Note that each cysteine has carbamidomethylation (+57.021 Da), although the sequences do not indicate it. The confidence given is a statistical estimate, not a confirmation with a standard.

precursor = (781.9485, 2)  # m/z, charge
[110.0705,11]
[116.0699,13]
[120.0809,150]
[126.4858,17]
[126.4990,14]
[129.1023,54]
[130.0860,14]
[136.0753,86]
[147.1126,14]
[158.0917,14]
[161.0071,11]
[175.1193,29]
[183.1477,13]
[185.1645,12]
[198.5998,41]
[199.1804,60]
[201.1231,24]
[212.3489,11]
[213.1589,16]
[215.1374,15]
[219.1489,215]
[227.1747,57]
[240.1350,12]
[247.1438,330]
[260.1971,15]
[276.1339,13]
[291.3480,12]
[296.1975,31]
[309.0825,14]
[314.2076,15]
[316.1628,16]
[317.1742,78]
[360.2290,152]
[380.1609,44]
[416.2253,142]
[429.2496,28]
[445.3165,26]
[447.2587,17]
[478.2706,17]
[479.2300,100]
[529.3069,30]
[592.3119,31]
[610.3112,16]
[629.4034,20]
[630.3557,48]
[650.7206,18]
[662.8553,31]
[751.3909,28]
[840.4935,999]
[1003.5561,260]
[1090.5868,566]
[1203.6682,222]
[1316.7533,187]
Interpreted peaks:
120.0809  Imm-F
136.0753  Imm-Y
158.0917  y1-17
175.1193  y1
185.1645  internal VL-28
199.1804  internal LL-28
201.1231  internal LS
213.1589  internal VL
215.1374  internal LT
219.1489  a2
227.1747  internal LL
247.1438  b2
296.1975  internal LLS-18
314.2076  internal LLS
360.2290  b3
416.2253  y4
529.3069  y5
630.3557  y6
840.4935  y8
1003.5561  y9
1090.5868  y10
1203.6682  y11
1316.7533  y12
Peptide call: FVLLSYPLTLPSGR
Confidence: 99%
Also possible: none found
Modifications: none
Elemental formula: C75H119N17O19
Calculated mass: 1561.8868 Da
Intensity explained: 83%
Bonds covered: 9 of 13
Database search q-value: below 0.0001
Protein: ADF-H domain-containing protein (SMACR_09273, A0A8S8ZI40)
Species: Sordaria macrospora
Measured neutral mass: 1561.882 Da

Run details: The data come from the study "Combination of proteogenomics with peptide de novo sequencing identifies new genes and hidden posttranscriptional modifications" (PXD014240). The sample was obtained from Sordaria macrospora. Experimental condition: strain: R19027 (wild type); genotype: wild type; genome: PRJNA391581; material: mycelium; time: 7 days; medium: BMM liquid medium; method: trypsin digestion, pH 8. Proteins were digested with trypsin.